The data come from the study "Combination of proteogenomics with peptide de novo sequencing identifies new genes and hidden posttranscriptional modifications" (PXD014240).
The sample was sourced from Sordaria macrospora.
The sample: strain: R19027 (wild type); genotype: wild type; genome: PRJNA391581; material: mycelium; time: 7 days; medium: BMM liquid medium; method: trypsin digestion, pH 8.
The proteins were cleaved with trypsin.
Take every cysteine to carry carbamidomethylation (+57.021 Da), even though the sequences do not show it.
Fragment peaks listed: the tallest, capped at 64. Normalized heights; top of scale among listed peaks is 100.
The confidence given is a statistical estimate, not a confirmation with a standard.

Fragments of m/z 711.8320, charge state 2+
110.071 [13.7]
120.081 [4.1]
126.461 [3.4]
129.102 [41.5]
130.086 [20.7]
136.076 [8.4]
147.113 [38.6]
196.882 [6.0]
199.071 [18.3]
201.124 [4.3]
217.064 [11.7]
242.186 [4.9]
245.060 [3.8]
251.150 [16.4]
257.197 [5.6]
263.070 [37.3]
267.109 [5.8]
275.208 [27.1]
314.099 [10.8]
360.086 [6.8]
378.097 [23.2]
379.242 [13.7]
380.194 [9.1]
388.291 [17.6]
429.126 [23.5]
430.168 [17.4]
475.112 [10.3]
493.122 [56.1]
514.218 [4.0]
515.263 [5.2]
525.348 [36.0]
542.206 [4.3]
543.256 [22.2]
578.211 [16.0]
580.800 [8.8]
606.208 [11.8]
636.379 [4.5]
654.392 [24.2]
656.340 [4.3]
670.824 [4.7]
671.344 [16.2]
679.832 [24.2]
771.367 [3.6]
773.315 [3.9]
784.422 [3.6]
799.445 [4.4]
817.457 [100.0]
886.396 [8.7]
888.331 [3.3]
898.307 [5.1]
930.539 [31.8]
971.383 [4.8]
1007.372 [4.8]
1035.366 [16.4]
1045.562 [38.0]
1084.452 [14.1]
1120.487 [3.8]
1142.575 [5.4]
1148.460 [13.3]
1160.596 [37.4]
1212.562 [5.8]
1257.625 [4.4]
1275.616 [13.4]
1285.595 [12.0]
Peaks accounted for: {"y1": 147.113, "y2": 275.208, "y3": 388.291, "y4": 525.348, "y5": 654.392, "y6": 817.457, "y7": 930.539, "y8": 1045.562, "y9": 1160.596, "y9 2+": 580.800, "y10": 1275.616, "b2": 263.070, "b3": 378.097, "b4": 493.122, "b5": 606.208, "b7": 898.307, "b8": 1035.366, "b9": 1148.460, "y1-H2O": 129.102, "y1-NH3": 130.086, "y2-H2O": 257.197, "y5-H2O": 636.379, "y6-H2O": 799.445, "y9-H2O": 1142.575, "y10-H2O": 1257.625, "b2-CH4SO": 199.071, "b2-H2O": 245.060, "b3-CH4SO": 314.099, "b3-H2O": 360.086, "b4-CH4SO": 429.126, "b4-H2O": 475.112, "b5-CH4SO": 542.206, "b9-CH4SO": 1084.452, "a5": 578.211, "a8": 1007.372, "parent-CH4SO 2+": 679.832, "LK internal": 242.186, "HL internal": 251.150, "EH internal": 267.109, "HLK internal": 379.242, "EHL internal": 380.194, "YEH internal": 430.168, "IYEH internal": 543.256, "imm H": 110.071, "imm Y": 136.076}
Proposed peptide: M[+15.9949]DDDIYEHLKK
Probability: 99%
Alternatives: none found
PTMs: oxidation on M1
Chemical formula: C61H95N15O22S
Monoisotopic mass: 1421.6497 Da
Share of listed intensity explained: 88%
Cleavages seen: 10 of 10
Protein match: Protein PBDC1 homolog (SMACR_08614, A0A8S8ZHK7)
Organism: Sordaria macrospora
Neutral mass: 1421.649 Da
Residues the ladder does not order: none